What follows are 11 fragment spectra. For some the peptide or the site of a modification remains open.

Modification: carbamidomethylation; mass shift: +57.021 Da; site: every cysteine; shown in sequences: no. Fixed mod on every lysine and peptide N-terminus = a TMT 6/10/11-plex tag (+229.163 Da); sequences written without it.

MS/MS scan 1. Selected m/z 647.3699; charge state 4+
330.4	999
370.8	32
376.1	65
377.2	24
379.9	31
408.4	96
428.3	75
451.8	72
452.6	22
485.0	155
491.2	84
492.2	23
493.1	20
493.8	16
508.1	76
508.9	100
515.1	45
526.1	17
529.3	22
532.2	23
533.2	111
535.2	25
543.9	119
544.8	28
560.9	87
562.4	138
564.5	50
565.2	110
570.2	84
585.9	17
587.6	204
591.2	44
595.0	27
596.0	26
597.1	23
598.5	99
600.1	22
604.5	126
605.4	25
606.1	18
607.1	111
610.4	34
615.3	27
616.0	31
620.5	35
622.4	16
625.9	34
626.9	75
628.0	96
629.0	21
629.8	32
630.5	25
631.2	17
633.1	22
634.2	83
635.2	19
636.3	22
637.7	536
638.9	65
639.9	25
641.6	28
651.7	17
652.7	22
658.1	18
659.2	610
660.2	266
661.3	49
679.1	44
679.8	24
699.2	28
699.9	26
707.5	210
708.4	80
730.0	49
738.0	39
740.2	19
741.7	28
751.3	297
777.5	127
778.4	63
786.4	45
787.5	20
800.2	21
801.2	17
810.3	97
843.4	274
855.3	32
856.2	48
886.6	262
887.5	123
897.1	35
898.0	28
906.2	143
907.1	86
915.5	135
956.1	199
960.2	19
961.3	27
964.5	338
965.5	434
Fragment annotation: {"491.2": "y2 +DK", "562.4": "y3 +A", "659.2": "y4 +P", "330.4": "y4^2", "408.4": "y6^2 +GV", "543.9": "y9^2 +ALS", "587.6": "y10^2 +S", "810.3": "y14^2", "707.5": "b11^2", "751.3": "b12^2 +S", "843.4": "b14^2 +AL", "886.6": "b15^2 +S", "964.5": "b17^2 +GV", "777.5": "b13-H2O^2", "906.2": "b16-H2O^2", "492.2": "y2 13C", "660.2": "y4 13C"}
Best candidate: IGNILDLCTALSALSGVPADK (confidence 0.99)
PTMs: only the fixed ones
Explained intensity: 47%
Precursor neutral mass: 2585.450 Da

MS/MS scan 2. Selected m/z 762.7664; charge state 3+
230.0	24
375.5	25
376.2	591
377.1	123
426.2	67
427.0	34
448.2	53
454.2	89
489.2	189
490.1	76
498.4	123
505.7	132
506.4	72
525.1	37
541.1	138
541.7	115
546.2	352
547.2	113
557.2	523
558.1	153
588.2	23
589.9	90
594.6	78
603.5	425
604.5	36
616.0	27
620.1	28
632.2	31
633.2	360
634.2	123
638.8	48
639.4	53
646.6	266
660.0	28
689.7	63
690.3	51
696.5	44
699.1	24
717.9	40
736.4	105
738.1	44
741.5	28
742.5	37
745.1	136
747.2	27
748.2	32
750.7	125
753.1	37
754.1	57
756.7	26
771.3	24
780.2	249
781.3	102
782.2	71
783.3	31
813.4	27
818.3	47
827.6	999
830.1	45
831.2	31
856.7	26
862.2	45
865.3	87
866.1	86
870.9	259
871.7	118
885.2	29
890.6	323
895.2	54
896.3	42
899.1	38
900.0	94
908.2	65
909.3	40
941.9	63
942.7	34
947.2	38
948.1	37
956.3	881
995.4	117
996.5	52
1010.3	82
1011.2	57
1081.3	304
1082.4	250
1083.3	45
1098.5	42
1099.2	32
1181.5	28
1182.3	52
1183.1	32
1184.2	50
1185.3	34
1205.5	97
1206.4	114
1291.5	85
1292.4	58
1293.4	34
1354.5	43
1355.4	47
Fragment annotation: {"376.2": "y1 +K", "489.2": "y2 +L", "546.2": "y3 +G", "633.2": "y4 +S", "780.2": "y5 +F", "995.4": "y7 +SQ", "498.4": "y7^2", "1205.5": "y9 +PI", "603.5": "y9^2", "638.8": "y10^2 +A", "865.3": "y14^2", "557.2": "b4", "1010.3": "b8", "505.7": "b8^2", "1081.3": "b9 +A", "541.1": "b9^2", "589.9": "b10^2 +P", "1291.5": "b11 +I", "646.6": "b11^2", "689.7": "b12^2 +S", "827.6": "b14^2 +QF", "870.9": "b15^2 +S", "956.3": "b17^2 +GL", "890.6": "b16-H2O^2", "377.1": "y1 13C", "490.1": "y2 13C", "547.2": "y3 13C", "558.1": "b4 13C", "634.2": "y4 13C", "781.3": "y5 13C", "996.5": "y7 13C", "1011.2": "b8 13C", "1082.4": "b9 13C", "1292.4": "b11 13C"}
Best candidate: GGNVPQLDAPISQFSGLK (confidence 0.99)
PTMs: only the fixed ones
Explained intensity: 71%
Precursor neutral mass: 2285.277 Da

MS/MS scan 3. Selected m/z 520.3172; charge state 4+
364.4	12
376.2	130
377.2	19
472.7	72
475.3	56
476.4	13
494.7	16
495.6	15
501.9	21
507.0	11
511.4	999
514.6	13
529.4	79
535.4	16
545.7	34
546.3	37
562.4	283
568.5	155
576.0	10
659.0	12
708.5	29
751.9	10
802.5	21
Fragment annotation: {"376.2": "y1 +K", "475.3": "y2 +V", "545.7": "b5^2", "708.5": "b8^2 +PEV", "377.2": "y1 13C", "476.4": "y2 13C"}
Best candidate: DLFQKPEVSTVK (confidence 0.90)
PTMs: only the fixed ones
Explained intensity: 14%
Precursor neutral mass: 2077.240 Da

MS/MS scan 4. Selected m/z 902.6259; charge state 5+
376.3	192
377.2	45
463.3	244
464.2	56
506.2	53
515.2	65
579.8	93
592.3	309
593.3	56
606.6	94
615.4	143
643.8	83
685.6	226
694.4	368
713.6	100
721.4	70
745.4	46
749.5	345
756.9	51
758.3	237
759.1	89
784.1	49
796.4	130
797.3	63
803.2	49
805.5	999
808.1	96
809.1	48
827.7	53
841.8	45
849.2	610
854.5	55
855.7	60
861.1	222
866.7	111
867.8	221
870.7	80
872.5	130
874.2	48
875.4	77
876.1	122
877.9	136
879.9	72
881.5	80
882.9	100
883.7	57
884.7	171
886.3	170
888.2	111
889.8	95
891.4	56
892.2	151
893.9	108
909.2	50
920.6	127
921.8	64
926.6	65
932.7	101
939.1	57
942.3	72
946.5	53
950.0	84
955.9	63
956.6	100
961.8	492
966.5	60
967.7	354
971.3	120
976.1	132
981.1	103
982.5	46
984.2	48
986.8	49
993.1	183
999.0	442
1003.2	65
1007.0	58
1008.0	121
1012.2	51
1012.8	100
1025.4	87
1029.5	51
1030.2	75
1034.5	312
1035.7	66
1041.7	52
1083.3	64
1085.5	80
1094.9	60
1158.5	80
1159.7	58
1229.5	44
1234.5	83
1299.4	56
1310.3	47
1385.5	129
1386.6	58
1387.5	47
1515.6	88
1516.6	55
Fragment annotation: {"376.3": "y1 +K", "463.3": "y2 +S", "592.3": "y3 +E", "721.4": "y4 +E", "805.5": "y12^2", "849.2": "y13^2 +S", "956.6": "y15^2 +SQ", "1007.0": "y16^2 +T", "1385.5": "y23^2", "713.6": "b4", "1029.5": "b7 +DNS", "1158.5": "b8 +E", "1229.5": "b9 +A", "694.4": "b11^2 +GT", "1515.6": "b12 +Q", "891.4": "y6-H2O", "377.2": "y1 13C", "464.2": "y2 13C", "593.3": "y3 13C", "1516.6": "b12 13C"}
Best candidate: NIQQDNSEAGTQPQVQTDGQQTSQSPPS(ph)PELTSEESK (confidence 0.55) / NIQQDNSEAGTQPQVQTDGQQTSQSPPSPELTS(ph)EESK (confidence 0.30) / NIQQDNSEAGTQPQVQTDGQQTSQSPPSPELT(ph)SEESK (confidence 0.10)
Precursor neutral mass: 4508.093 Da

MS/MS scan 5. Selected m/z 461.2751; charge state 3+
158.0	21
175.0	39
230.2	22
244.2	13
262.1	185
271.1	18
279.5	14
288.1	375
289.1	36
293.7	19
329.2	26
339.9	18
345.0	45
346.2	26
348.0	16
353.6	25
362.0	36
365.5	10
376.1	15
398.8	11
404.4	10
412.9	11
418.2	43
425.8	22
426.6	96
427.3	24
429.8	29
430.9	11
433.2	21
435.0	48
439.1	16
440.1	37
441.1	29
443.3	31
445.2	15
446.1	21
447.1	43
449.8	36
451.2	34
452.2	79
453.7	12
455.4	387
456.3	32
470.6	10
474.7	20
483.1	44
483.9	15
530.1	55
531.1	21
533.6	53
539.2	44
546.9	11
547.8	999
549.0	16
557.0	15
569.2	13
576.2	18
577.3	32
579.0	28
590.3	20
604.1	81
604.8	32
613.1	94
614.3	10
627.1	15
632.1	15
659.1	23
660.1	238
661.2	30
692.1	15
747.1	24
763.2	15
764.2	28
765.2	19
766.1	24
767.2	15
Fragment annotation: {"175.0": "y1 +R", "288.1": "y2 +L", "530.1": "y4 +LE", "426.6": "b5^2", "547.8": "b7^2 +LE", "604.1": "b8^2 +L", "455.4": "prec-H2O^3", "531.1": "y4 13C"}
Best candidate: RLSHELELR (confidence 0.90)
PTMs: only the fixed ones
Explained intensity: 50%
Precursor neutral mass: 1380.803 Da

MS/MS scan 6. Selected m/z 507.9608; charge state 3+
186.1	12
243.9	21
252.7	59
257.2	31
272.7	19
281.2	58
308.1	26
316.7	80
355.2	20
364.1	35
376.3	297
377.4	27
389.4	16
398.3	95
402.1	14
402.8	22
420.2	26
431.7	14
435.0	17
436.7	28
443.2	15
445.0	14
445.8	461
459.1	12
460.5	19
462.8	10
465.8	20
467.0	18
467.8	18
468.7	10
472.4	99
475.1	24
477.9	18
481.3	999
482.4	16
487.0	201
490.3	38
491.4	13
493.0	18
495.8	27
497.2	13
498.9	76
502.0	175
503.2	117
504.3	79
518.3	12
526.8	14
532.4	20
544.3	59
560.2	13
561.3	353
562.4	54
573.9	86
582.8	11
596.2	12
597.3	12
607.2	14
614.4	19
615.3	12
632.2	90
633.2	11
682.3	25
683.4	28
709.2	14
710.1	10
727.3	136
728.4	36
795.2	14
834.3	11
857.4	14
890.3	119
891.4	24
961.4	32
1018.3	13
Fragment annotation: {"376.3": "y1 +K", "252.7": "y2^2 +Q", "561.3": "y3 +G", "281.2": "y3^2", "632.2": "y4 +A", "316.7": "y4^2", "398.3": "y5^2 +Y", "727.3": "b5", "364.1": "b5^2", "890.3": "b6 +Y", "445.8": "b6^2", "961.4": "b7 +A", "481.3": "b7^2", "573.9": "b9^2 +GQ", "544.3": "y3-NH3", "436.7": "b6-H2O^2", "472.4": "b7-H2O^2", "502.0": "prec-H2O^3", "377.4": "y1 13C", "562.4": "y3 13C", "633.2": "y4 13C", "728.4": "b5 13C"}
Best candidate: GPETLYAGQK (confidence 0.99)
PTMs: only the fixed ones
Explained intensity: 72%
Precursor neutral mass: 1520.861 Da

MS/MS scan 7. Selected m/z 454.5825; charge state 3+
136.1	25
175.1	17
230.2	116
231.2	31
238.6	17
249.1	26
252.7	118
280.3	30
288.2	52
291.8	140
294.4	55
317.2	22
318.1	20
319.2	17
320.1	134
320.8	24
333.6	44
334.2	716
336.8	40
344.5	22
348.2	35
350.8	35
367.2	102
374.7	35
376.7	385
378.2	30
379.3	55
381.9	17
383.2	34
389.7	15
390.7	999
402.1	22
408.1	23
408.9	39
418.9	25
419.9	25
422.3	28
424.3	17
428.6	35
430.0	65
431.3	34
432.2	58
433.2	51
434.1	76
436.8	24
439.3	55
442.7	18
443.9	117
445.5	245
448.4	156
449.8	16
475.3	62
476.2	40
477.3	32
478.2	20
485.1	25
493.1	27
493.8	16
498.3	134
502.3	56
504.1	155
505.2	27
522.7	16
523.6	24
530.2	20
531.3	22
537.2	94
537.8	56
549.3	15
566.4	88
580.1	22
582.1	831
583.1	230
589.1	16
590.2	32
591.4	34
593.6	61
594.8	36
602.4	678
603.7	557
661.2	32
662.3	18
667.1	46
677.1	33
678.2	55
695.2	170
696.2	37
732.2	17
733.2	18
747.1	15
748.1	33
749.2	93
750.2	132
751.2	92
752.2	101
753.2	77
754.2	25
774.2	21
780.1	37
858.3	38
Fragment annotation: {"485.1": "y3 +YFR", "582.1": "y4 +P", "291.8": "y4^2", "695.2": "y5 +I", "858.3": "y6 +Y", "498.3": "y7^2 +H", "367.2": "b1 +H", "504.1": "b2 +H", "252.7": "b2^2", "667.1": "b3 +Y", "334.2": "b3^2", "390.7": "b4^2 +I", "505.2": "b2 13C", "583.1": "y4 13C", "696.2": "y5 13C"}
Best candidate: HHYIPYFR (confidence 0.98)
PTMs: only the fixed ones
Explained intensity: 42%
Precursor neutral mass: 1360.726 Da

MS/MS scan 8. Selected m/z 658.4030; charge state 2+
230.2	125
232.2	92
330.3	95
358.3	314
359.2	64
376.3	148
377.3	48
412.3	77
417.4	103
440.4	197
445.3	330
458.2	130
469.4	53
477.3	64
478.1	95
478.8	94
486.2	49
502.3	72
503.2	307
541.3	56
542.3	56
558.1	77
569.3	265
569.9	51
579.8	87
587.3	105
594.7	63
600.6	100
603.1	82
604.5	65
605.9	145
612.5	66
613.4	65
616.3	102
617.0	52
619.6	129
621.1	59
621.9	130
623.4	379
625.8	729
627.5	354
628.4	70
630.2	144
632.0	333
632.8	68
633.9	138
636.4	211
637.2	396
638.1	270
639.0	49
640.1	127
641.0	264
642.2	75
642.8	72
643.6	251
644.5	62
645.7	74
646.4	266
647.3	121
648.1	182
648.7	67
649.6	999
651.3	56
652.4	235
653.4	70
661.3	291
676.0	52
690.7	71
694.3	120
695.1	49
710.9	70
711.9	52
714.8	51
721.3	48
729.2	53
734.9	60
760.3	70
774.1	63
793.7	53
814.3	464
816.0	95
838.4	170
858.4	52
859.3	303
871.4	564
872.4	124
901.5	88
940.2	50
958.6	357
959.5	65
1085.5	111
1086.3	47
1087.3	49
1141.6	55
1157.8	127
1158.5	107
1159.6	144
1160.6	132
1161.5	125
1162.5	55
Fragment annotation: {"376.3": "y1 +K", "477.3": "y2 +T", "661.3": "y4 +PS", "871.4": "y6 +PL", "958.6": "y7 +S", "358.3": "b1 +Q", "445.3": "b2 +S", "330.3": "a1", "417.4": "a2", "649.6": "prec-H2O^2", "377.3": "y1 13C", "872.4": "y6 13C", "959.5": "y7 13C"}
Best candidate: QSPLPSTK (confidence 0.95)
PTMs: only the fixed ones
Explained intensity: 24%
Precursor neutral mass: 1314.791 Da

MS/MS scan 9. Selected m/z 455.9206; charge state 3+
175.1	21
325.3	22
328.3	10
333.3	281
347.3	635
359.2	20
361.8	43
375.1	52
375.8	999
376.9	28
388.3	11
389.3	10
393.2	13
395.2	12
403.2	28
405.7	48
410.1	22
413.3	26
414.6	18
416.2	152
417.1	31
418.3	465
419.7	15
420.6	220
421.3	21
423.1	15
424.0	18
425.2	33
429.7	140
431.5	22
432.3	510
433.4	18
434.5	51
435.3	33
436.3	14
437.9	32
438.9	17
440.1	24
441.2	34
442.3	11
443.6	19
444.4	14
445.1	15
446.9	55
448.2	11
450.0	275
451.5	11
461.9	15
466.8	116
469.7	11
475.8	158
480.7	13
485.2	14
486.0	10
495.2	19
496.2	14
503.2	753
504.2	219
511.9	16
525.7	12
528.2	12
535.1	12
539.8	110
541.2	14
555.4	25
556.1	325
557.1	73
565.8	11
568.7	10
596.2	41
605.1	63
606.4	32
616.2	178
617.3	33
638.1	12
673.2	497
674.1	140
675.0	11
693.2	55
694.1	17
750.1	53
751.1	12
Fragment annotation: {"359.2": "y3 +ALR", "416.2": "y4 +G", "503.2": "y5 +S", "616.2": "y6 +I", "673.2": "y7 +G", "405.7": "y8^2 +H", "556.1": "b2 +YY", "693.2": "b3 +H", "347.3": "b3^2", "375.8": "b4^2 +G", "432.3": "b5^2 +I", "475.8": "b6^2 +S", "539.8": "b8^2 +GA", "596.2": "b9^2 +L", "466.8": "b6-H2O^2", "450.0": "prec-H2O^3", "417.1": "y4 13C", "557.1": "b2 13C", "617.3": "y6 13C", "674.1": "y7 13C", "694.1": "b3 13C"}
Best candidate: YYHGISGALR (confidence 0.99)
PTMs: only the fixed ones
Explained intensity: 67%
Precursor neutral mass: 1364.740 Da

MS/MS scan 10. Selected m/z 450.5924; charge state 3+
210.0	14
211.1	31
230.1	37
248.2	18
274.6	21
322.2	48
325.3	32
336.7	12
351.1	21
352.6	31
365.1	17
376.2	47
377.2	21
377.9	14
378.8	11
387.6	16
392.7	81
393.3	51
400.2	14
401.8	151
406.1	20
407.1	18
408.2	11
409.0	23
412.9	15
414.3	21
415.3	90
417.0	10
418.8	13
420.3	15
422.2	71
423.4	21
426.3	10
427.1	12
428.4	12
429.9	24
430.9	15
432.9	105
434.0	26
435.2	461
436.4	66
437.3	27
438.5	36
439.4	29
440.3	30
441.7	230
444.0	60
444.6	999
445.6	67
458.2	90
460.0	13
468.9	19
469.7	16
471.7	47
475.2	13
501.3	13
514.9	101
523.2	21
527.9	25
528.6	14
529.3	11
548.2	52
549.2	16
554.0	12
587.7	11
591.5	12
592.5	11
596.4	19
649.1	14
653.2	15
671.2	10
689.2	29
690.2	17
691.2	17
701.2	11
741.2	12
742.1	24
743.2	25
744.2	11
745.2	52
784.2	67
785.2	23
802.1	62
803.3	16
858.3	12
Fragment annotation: {"322.2": "y2 +FR", "435.2": "y3 +I", "548.2": "y4 +I", "325.3": "y5^2 +T", "401.8": "b6^2", "514.9": "b8^2 +II", "440.3": "b2-H2O", "392.7": "b6-H2O^2", "458.2": "b2 or b7^2", "444.6": "prec-H2O^3", "436.4": "y3 13C", "549.2": "y4 13C"}
Best candidate: EVAGDTIIFR (confidence 0.99)
PTMs: only the fixed ones
Explained intensity: 51%
Precursor neutral mass: 1348.755 Da

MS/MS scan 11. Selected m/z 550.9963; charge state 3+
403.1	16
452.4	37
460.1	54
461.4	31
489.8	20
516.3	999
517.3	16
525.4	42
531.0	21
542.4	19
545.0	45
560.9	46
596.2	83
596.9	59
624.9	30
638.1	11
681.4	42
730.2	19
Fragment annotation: {"460.1": "y4", "531.0": "y5 +A", "730.2": "y8 +GAA", "461.4": "b7^2", "489.8": "b8^2 +G", "525.4": "b9^2 +A", "560.9": "b10^2 +A", "596.2": "b11^2 +A", "624.9": "b12^2 +G", "681.4": "b13^2 +L", "516.3": "b9-H2O^2", "545.0": "prec-H2O^3"}
Best candidate: LPPIVTAGAAAGLDR (confidence 0.90)
PTMs: only the fixed ones
Explained intensity: 90%
Precursor neutral mass: 1649.967 Da

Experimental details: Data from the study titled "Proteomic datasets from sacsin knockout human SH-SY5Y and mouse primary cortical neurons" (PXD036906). Sample species: Mus musculus. Digestion of the proteins employed trypsin. Fragmentation = CID. Fragment tolerance: 0.5 m/z.